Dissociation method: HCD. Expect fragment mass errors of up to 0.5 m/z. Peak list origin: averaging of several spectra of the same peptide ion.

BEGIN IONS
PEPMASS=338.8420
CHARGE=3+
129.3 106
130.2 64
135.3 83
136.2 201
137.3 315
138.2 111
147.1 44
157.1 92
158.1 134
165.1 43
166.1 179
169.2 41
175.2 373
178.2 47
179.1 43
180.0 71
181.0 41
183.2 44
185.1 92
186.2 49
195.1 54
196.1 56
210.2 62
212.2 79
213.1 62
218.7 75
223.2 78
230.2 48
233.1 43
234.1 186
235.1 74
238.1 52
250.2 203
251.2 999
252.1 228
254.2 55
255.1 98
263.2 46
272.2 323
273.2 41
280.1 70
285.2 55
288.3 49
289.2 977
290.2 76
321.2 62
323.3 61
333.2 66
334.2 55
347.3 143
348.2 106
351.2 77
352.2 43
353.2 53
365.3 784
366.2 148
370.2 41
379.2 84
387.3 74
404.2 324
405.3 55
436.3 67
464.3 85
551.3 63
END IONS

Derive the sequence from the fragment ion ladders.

The 3+ precursor ion, m/z 338.8420, has neutral mass 1013.504 Da.

The y series goes from the C-terminus, and its starting value is water plus a proton (19.018):
y1 175.2: +156.2 = R
y2 289.2: +114.0 = N
y3 404.2: +115.0 = D
y4 551.3: +147.1 = F
From the last y ion up to MH+: 463.2 = a stretch of undetermined residues

b ions read from the N-terminal end; the starting point is a proton (1.007):
b2 251.2: +250.2 = a gap that may be C + F, or C + M(+15.99), or H + L/I, or S + Y (this step gives no order)
b3 365.3: +114.1 = N
b4 464.3: +99.0 = V

What the steps support is [250.2]NVFDNR; they leave the rest open.

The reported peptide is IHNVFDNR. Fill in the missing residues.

Gap 250.2 -> IH (250.143)
Whole peptide: calculated 1013.504 Da, measured 1013.504.

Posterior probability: 0.99
Ions assigned:
y1-H2O: 157.1
y1: 175.2
a2: 223.2
b2: 251.2
y2-NH3: 272.2
y2: 289.2
b3-H2O: 347.3
b3: 365.3
b3 isotope: 366.2
y3: 404.2
y3 isotope: 405.3
b4: 464.3
y4: 551.3